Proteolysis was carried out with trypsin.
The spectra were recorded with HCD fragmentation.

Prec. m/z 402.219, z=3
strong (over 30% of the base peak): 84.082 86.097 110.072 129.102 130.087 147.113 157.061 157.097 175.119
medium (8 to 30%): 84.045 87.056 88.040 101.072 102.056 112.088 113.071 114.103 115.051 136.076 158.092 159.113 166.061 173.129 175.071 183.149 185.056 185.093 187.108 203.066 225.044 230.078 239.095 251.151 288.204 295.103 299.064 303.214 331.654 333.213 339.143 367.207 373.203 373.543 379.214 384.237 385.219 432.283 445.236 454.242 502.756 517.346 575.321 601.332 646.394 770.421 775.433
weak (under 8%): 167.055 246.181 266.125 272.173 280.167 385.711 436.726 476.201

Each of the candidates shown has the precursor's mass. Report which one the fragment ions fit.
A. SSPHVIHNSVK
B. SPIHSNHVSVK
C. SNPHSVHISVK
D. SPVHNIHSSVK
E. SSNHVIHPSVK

B
Count of matched b and y ions: 5 for A, 9 for B, 4 for C, 5 for D and 5 for E.

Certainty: very high
Explained peaks: 84.08: immonium K-NH3, 86.10: immonium L/I, 87.06: immonium N, 110.07: immonium H, 129.10: y1-H2O+, 130.09: y1-NH3+, 147.11: y1+, 157.10: a2+, 185.09: b2+, 246.18: y2+, 280.17: b3-H2O+, 333.21: y3+, 339.14: int(HSN), 385.71: y7++, 432.28: y4+, 436.73: b8++, 445.24: y8-H2O++, 454.24: y8++, 476.20: int(HSNH), 770.42: y7+